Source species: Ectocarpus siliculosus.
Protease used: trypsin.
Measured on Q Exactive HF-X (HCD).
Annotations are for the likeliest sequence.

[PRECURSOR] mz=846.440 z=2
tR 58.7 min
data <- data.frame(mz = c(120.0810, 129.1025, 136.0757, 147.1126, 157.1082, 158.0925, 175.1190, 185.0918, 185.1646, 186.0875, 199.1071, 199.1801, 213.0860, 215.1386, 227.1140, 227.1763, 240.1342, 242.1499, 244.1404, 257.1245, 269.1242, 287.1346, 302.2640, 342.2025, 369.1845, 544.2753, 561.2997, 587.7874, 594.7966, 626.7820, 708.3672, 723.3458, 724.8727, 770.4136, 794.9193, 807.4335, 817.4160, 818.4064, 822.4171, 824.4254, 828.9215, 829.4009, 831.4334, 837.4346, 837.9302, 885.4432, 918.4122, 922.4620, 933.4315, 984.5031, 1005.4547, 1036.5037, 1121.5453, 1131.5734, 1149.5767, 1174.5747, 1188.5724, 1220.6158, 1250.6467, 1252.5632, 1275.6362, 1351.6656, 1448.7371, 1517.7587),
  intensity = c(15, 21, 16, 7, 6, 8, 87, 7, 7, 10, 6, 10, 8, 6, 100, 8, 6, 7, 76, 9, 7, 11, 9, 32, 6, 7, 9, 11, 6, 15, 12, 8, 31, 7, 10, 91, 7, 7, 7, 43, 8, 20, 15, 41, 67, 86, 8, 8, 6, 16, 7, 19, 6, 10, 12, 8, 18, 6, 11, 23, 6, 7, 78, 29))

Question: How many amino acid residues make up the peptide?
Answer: It contains 15 residues.

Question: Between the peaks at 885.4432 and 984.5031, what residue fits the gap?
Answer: Gap of 99.0599 observed, consistent with residue mass 99.0684 for valine (V).

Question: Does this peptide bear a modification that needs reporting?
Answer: No, none.

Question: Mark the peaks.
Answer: 175.12 y1, 561.30 y5, 708.37 y6, 807.43 y7, 922.46 y8, 1036.50 y9, 1149.58 y10, 1250.65 y11, 1448.74 y13, 724.87 y13^2+, 244.14 b2, 770.41 b7, 885.44 b8, 984.50 b9, 1131.57 b10, 594.80 b11^2+, 1275.64 b12, 1517.76 b14, 157.11 y1-H2O, 158.09 y1-NH3, 287.13 y2-NH3, 544.28 y5-NH3, 227.11 b2-NH3, 837.43 precursor-H2O^2+, 837.93 precursor-NH3^2+, 199.11 internal PT, 215.14 internal TI, 120.08 immonium F

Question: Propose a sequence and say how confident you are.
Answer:
1. SRPTTINDVFGSIER (0.99)

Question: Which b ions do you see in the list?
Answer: b2, b7, b8, b9, b10, b11, b12 and b14.

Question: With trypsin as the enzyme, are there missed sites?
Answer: No.